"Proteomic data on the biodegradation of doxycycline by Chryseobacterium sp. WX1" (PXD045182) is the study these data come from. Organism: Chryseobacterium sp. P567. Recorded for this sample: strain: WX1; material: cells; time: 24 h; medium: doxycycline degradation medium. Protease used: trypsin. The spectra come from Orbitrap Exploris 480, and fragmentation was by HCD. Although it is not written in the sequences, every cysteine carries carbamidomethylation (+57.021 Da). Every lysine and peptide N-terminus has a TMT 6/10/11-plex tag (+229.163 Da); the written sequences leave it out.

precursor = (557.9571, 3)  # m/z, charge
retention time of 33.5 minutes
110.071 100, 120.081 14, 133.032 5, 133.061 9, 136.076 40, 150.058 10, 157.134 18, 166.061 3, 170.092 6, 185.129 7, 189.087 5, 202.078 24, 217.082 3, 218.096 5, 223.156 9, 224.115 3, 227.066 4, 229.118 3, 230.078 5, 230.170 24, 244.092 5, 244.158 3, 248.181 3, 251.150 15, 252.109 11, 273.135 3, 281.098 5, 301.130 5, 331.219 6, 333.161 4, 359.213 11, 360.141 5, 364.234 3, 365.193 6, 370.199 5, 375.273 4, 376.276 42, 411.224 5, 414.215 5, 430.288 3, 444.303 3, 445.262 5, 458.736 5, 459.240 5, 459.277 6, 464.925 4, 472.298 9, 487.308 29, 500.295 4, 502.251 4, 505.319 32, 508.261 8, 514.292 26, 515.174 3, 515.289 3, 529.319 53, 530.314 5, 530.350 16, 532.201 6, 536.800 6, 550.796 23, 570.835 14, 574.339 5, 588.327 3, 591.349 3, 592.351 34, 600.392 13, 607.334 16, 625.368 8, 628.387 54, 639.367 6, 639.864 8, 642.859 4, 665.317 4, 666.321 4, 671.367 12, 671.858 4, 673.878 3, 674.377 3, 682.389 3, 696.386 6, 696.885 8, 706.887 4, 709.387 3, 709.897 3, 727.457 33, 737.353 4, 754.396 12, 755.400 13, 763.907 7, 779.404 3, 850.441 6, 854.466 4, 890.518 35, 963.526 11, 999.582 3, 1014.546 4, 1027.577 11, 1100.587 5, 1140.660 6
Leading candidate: EIGVVYHLHNMM
Confidence: 99%
Modified residues: only the fixed ones
Formula: C72[13C]4H119N18[15N]O19S2
Precursor error: +1.1 ppm
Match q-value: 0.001
Termini: one end was not made by the enzyme
Peak annotations: y1 (150.06); y2 (281.10); y4 (532.20); b1 (359.21); b2 (472.30); b3 (529.32); b4 (628.39); b5 (727.46); b6 (890.52); b7 (1027.58); b7^2 (514.29); b8 (1140.66); b8^2 (570.84); b9^2 (639.37); b10^2 (696.39); y4-NH3 (515.17); a1 (331.22); a2 (444.30); a4 (600.39); a7 (999.58); HL-CO internal (223.16); HN-CO internal (224.12); HL internal (251.15); HN internal (252.11); YH-CO internal (273.14); YH internal (301.13); LHN internal (365.19); YHL internal (414.22); HLHN internal (502.25); immonium H (110.07); immonium Y (136.08); cleaved tag (230.17); b9^2 M+1 (639.86); b10^2 M+1 (696.89)